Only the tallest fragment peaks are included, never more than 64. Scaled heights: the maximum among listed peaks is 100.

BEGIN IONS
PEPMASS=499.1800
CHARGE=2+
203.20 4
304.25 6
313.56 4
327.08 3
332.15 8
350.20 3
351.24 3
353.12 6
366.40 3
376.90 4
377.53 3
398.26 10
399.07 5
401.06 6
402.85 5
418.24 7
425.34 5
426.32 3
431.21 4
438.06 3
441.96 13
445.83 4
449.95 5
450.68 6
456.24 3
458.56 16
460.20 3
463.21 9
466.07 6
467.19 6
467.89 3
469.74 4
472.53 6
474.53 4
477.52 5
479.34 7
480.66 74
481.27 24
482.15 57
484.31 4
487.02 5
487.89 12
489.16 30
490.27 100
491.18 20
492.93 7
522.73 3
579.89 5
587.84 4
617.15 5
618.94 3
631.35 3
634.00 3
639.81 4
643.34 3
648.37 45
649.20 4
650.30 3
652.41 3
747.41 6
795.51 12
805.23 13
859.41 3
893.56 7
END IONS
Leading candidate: DSM(+15.99)DDNER
Probability correct: 95%
Other candidates: -
Calculated mass: 996.3455 Da; Explained intensity: 35%; Source protein: beta-glucosidase (SELMODRAFT_151109, D8RYS2); Taxon: Selaginella moellendorffii; Precursor neutral mass: 996.345 Da; Stretches of unproven order: E7-R8
Assignments: 304.25 y(2) | 418.24 y(3) | 648.37 y(5) | 795.51 y(6) | 398.26 y(6) 2+ | 441.96 y(7) 2+ | 203.20 b(2) | 350.20 b(3) | 631.35 y(5)-NH3 | 332.15 b(3)-H2O | 805.23 b(7)-H2O | 490.27 precursor-H2O 2+ | 649.20 y(5) isotope

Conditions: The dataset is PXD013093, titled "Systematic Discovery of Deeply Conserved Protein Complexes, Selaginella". The sample was obtained from Selaginella moellendorffii. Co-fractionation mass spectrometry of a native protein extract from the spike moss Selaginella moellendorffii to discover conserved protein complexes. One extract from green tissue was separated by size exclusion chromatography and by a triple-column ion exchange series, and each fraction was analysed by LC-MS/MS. Recorded for this sample: run type: fraction series; material: green tissue; extract: native protein extract, size exclusion chromatography; fraction: SEC fraction 26. The digestion used trypsin. Instrument of acquisition: Orbitrap Fusion Lumos. MS2 resolution: low (0.5 m/z tolerance).